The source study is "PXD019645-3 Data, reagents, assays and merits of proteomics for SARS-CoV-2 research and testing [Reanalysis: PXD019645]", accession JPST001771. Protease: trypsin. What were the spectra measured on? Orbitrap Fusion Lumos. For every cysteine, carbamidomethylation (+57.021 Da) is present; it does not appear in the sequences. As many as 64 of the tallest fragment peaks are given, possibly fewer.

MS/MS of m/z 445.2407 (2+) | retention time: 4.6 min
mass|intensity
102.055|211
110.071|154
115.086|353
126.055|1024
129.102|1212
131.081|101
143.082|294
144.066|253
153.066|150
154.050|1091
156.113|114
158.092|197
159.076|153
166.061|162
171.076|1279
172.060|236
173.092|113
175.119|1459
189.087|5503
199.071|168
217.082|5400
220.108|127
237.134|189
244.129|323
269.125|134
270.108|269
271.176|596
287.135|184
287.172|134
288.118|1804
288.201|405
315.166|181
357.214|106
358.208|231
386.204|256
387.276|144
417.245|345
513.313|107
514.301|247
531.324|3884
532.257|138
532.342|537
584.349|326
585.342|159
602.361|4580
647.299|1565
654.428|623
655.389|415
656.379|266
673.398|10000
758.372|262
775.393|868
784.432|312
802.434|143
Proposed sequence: SEAASGVLR
Estimated probability: 99%
Monoisotopic mass: 888.4665 Da
Error: +0.4 ppm
Observed mass: 888.467 Da
Order not fixed by the main ion series: S5-V7
Explained peaks:
  673.398 y7+
  189.087 a2+
  217.082 b2+
  602.361 y6+
  531.324 y5+
  288.118 b3+
  175.119 y1+
  271.176 y2-NH3+
  655.389 y7-H2O+
  288.201 y2+
  115.086 internal AA-CO
  584.349 y6-H2O+
  244.129 internal SGV
  784.432 y8-H2O+
  143.082 internal AA
  270.108 b3-H2O+
  514.301 y5-NH3+
  102.055 imm E
  158.092 y1-NH3+
  287.135 internal AASG
  315.166 internal ASGV
  199.071 b2-H2O+
  159.076 internal AS
  802.434 y8+
  513.313 y5-H2O+
  357.214 internal SGVL
  131.081 internal AS-CO